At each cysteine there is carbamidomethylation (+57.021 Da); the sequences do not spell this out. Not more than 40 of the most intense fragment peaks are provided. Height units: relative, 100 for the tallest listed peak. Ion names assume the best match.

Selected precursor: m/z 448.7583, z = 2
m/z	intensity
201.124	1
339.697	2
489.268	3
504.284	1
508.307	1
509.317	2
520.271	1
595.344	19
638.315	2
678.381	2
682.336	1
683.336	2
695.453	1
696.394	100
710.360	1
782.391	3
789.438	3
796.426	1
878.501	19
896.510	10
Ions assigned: {"b2": 201.124, "y5-18^2": 339.697, "y3": 508.307, "y4": 595.344, "y5-18": 678.381, "y5": 696.394, "precursor": 896.510}
Ranking: {"SLTSK[hydroxyisobutyryl]FK": "75%", "SLTSKFK[hydroxyisobutyryl]": "15%"}
Positional isomers that this scan does not fully resolve.

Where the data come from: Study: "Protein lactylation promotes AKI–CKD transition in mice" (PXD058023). Material from Mus musculus was analysed. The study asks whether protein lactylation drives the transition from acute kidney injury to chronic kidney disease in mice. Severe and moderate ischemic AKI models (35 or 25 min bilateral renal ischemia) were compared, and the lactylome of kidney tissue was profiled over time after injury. Experimental condition: material: kidney. Digestion of the proteins employed trypsin. These spectra were measured on timsTOF Pro. Fragment m/z values are singly charged equivalents where a charge could be assigned, and as recorded otherwise.